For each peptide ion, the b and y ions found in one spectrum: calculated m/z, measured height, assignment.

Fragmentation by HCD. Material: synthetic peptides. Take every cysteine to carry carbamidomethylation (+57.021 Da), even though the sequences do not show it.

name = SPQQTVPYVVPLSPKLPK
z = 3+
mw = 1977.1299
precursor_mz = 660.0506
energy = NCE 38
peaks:
mz[147.113]=12.5 = y1+
mz[185.092]=12.5 = b2+
mz[244.166]=45.2 = y2+
mz[291.702]=0.8 = y5++
mz[313.151]=7.2 = b3+
mz[335.218]=1.7 = y6++
mz[357.250]=15.8 = y3+
mz[440.287]=28.4 = y8++
mz[441.209]=20.2 = b4+
mz[485.345]=3.2 = y4+
mz[489.821]=1.7 = y9++
mz[539.355]=16.6 = y10++
mz[542.257]=27.4 = b5+
mz[582.397]=47.8 = y5+
mz[641.325]=82.4 = b6+
mz[669.429]=43.1 = y6+
mz[738.378]=5.7 = b7+
mz[782.513]=17.5 = y7+
mz[879.566]=100.0 = y8+
mz[901.441]=33.6 = b8+
mz[978.635]=10.0 = y9+
mz[1000.510]=11.7 = b9+
mz[1077.703]=1.7 = y10+
mz[1337.819]=1.3 = y12+
$$$$

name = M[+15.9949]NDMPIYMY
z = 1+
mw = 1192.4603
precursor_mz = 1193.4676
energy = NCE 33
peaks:
mz[262.086]=25.7 = b2+
mz[313.122]=11.9 = y2+
mz[377.113]=100.0 = b3+
mz[476.185]=9.8 = y3+
mz[508.153]=32.7 = b4+
mz[605.206]=8.3 = b5+
mz[686.322]=25.3 = y5+
mz[718.290]=4.1 = b6+
mz[817.362]=6.0 = y6+
mz[881.353]=7.2 = b7+
$$$$

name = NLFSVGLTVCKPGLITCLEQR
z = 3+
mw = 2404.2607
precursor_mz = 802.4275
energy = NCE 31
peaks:
mz[175.119]=27.5 = y1+
mz[228.134]=49.2 = b2+
mz[303.178]=10.6 = y2+
mz[375.203]=31.6 = b3+
mz[432.220]=7.0 = y3+
mz[462.235]=6.0 = b4+
mz[593.816]=5.3 = y10++
mz[618.325]=9.6 = b6+
mz[657.864]=10.1 = y11++
mz[705.335]=10.5 = y5+
mz[737.879]=12.0 = y12++
mz[787.413]=14.7 = y13++
mz[800.450]=5.7 = b15++
mz[806.383]=16.2 = y6+
mz[837.937]=20.4 = y14++
mz[894.479]=7.6 = y15++
mz[919.467]=8.1 = y7+
mz[922.990]=50.4 = y16++
mz[972.524]=24.4 = y17++
mz[1016.040]=38.2 = y18++
mz[1032.551]=6.2 = y8+
mz[1089.572]=42.4 = y9+
mz[1089.574]=42.4 = y19++
mz[1186.625]=100.0 = y10+
mz[1474.750]=12.6 = y12+
$$$$

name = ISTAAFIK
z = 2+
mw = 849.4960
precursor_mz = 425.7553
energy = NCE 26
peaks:
mz[147.113]=5.8 = y1+
mz[201.123]=19.0 = b2+
mz[260.197]=7.8 = y2+
mz[407.265]=6.3 = y3+
mz[478.302]=9.8 = y4+
mz[549.340]=22.7 = y5+
mz[591.314]=3.1 = b6+
mz[650.387]=51.4 = y6+
mz[737.419]=100.0 = y7+
$$$$

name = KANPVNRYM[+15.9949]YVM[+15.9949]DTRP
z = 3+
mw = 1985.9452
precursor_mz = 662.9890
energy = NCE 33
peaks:
mz[116.071]=4.9 = y1+
mz[200.139]=7.4 = b2+
mz[272.172]=2.6 = y2+
mz[314.182]=9.8 = b3+
mz[373.219]=100.0 = y3+
mz[390.727]=1.7 = b7++
mz[488.246]=2.4 = y4+
mz[545.777]=1.6 = b9++
mz[627.308]=3.7 = b10++
mz[635.282]=6.2 = y5+
mz[676.843]=2.5 = b11++
mz[734.350]=2.6 = y6+
mz[739.332]=4.7 = y11++
mz[788.866]=3.7 = y12++
mz[807.874]=5.5 = b13++
mz[837.392]=23.8 = y13++
mz[894.414]=13.6 = y14++
mz[897.413]=2.8 = y7+
mz[929.932]=11.4 = y15++
$$$$

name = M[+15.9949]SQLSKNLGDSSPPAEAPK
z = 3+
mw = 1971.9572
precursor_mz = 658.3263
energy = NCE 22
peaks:
mz[147.113]=0.4 = y1+
mz[235.075]=7.2 = b2+
mz[244.166]=5.3 = y2+
mz[315.203]=3.5 = y3+
mz[355.198]=59.8 = y7++
mz[363.133]=9.5 = b3+
mz[398.714]=8.2 = y8++
mz[403.197]=2.8 = b7++
mz[442.230]=3.0 = y9++
mz[459.739]=9.6 = b8++
mz[476.217]=9.7 = b4+
mz[488.250]=5.5 = b9++
mz[499.743]=1.8 = y10++
mz[528.254]=2.3 = y11++
mz[545.763]=29.3 = b10++
mz[563.249]=3.5 = b5+
mz[584.796]=2.1 = y12++
mz[589.280]=26.5 = b11++
mz[612.335]=14.4 = y6+
mz[632.796]=34.4 = b12++
mz[641.817]=0.8 = y13++
mz[681.322]=2.3 = b13++
mz[691.344]=2.4 = b6+
mz[705.865]=4.5 = y14++
mz[709.388]=100.0 = y7+
mz[749.381]=20.4 = y15++
mz[796.420]=20.4 = y8+
mz[805.387]=6.1 = b7+
mz[805.923]=17.3 = y16++
mz[829.888]=2.2 = b16++
mz[865.407]=5.1 = b17++
mz[869.952]=14.3 = y17++
mz[883.452]=14.9 = y9+
mz[913.468]=6.0 = y18++
mz[918.471]=6.0 = b8+
mz[975.493]=2.7 = b9+
mz[998.479]=7.8 = y10+
mz[1055.500]=15.0 = y11+
mz[1090.520]=5.1 = b10+
mz[1177.552]=3.0 = b11+
mz[1264.584]=14.1 = b12+
$$$$

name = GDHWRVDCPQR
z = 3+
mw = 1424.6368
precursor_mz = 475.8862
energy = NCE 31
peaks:
mz[173.056]=3.0 = b2+
mz[175.119]=14.7 = y1+
mz[200.619]=4.0 = y3++
mz[303.178]=1.7 = y2+
mz[310.115]=17.0 = b3+
mz[326.651]=8.7 = b5++
mz[376.185]=3.3 = b6++
mz[400.230]=21.9 = y3+
mz[433.699]=20.8 = b7++
mz[465.732]=21.6 = y7++
mz[496.194]=1.8 = b4+
mz[513.714]=8.4 = b8++
mz[558.772]=100.0 = y8++
mz[560.261]=33.7 = y4+
mz[627.301]=31.5 = y9++
mz[675.288]=7.1 = y5+
mz[684.815]=1.9 = y10++
mz[774.356]=4.0 = y6+
mz[866.390]=2.5 = b7+
$$$$

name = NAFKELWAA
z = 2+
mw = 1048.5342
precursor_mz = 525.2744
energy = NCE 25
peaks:
mz[161.092]=90.4 = y2+
mz[186.087]=51.7 = b2+
mz[333.156]=20.4 = b3+
mz[347.171]=15.5 = y3+
mz[432.734]=1.4 = y7++
mz[445.232]=35.6 = b7++
mz[460.255]=1.2 = y4+
mz[461.251]=1.0 = b4+
mz[468.253]=2.6 = y8++
mz[480.751]=70.6 = b8++
mz[590.293]=7.5 = b5+
mz[703.377]=49.9 = b6+
mz[717.393]=27.0 = y6+
mz[864.461]=93.4 = y7+
mz[889.457]=100.0 = b7+
mz[935.499]=6.0 = y8+
mz[960.494]=17.3 = b8+
$$$$

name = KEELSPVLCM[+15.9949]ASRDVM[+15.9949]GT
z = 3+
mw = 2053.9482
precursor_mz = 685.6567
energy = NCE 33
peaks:
mz[120.066]=100.0 = y1+
mz[177.087]=25.6 = y2+
mz[258.145]=7.9 = b2+
mz[324.122]=12.3 = y3+
mz[342.682]=8.2 = b6++
mz[392.216]=4.7 = b7++
mz[423.191]=3.8 = y4+
mz[448.758]=3.0 = b8++
mz[500.271]=16.5 = b4+
mz[528.773]=4.3 = b9++
mz[587.304]=39.9 = b5+
mz[637.810]=3.0 = b11++
mz[684.356]=6.6 = b6+
mz[694.319]=7.4 = y6+
mz[759.376]=5.9 = b13++
mz[781.351]=17.7 = y7+
mz[816.890]=33.8 = b14++
mz[852.388]=25.3 = y8+
mz[866.424]=19.4 = b15++
mz[896.509]=19.1 = b8+
mz[939.942]=7.4 = b16++
mz[968.452]=3.5 = b17++
mz[999.423]=7.0 = y9+
mz[1056.539]=5.5 = b9+
$$$$

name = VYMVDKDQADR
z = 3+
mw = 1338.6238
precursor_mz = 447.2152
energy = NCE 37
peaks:
mz[175.119]=95.0 = y1+
mz[181.095]=2.5 = y3++
mz[263.139]=24.2 = b2+
mz[290.146]=8.7 = y2+
mz[361.183]=18.9 = y3+
mz[366.685]=31.5 = y6++
mz[424.199]=36.3 = y7++
mz[473.733]=18.5 = y8++
mz[489.242]=96.0 = y4+
mz[539.253]=14.2 = y9++
mz[604.269]=100.0 = y5+
mz[620.785]=3.2 = y10++
mz[732.363]=64.1 = y6+
mz[847.390]=100.0 = y7+
mz[946.459]=37.5 = y8+
mz[1077.499]=3.9 = y9+
$$$$